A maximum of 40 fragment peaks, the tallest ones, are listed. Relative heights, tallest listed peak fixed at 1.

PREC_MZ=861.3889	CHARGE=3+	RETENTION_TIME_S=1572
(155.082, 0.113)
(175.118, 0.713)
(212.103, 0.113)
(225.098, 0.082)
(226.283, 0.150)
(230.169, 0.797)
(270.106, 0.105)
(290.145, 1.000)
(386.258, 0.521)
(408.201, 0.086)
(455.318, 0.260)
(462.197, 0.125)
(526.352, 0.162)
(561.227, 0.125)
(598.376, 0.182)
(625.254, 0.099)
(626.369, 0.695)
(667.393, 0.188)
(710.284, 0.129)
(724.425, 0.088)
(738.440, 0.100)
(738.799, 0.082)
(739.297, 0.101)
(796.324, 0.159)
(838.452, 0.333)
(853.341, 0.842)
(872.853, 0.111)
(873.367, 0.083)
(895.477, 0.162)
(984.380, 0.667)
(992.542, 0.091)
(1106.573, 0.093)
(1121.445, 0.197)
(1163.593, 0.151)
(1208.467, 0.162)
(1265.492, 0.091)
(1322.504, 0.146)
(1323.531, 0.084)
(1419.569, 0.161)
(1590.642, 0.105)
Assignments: [(175.12, "y1 +R"), (290.15, "y2 +D"), (462.20, "y4 +GD"), (625.25, "y5 +Y"), (739.30, "y6 +N"), (796.32, "y7 +G"), (853.34, "y8 +G"), (984.38, "y9 +M"), (1121.45, "y10 +H"), (561.23, "y10++"), (1208.47, "y11 +S"), (1265.49, "y12 +G"), (1322.50, "y13 +G"), (1419.57, "y14 +P"), (710.28, "y14++"), (738.80, "y15++ +G"), (1590.64, "y17 +GG"), (872.85, "y19++ +GP"), (626.37, "b3 +(+229.16)-APK(+100.02)"), (838.45, "b5 +PD"), (895.48, "b6 +G"), (992.54, "b7 +P"), (1106.57, "b9 +GG"), (1163.59, "b10 +G"), (598.38, "a3"), (155.08, "int(GP)"), (212.10, "int(GPG)"), (225.10, "int(SH)"), (270.11, "int(PDG)"), (230.17, "intact tag")]
Hits:
- (+229.16)-APK(+100.02)PDGPGGGPGGSHMGGNYGDDR - 0.90
Theoretical neutral mass: 2581.1455 Da | Precursor mass error: -0.2 ppm | Bond coverage: 18 of 23 | Protein: RNA-binding protein FUS (FUS, P35637) | Protein positions: 449-472 | Organism: Homo sapiens | Order taken from the database: A1-K3, P4-D5, G21-D22

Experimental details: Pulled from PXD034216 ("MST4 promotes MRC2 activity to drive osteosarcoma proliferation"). Sample origin: Homo sapiens. Conditions of this sample: strain: SaOS-2; material: osteosarcoma cells; tmt mix: MST4 overexpression and empty vector control, three replicates each. Proteolysis: trypsin. Fragmentation: HCD; instrument: Orbitrap Fusion.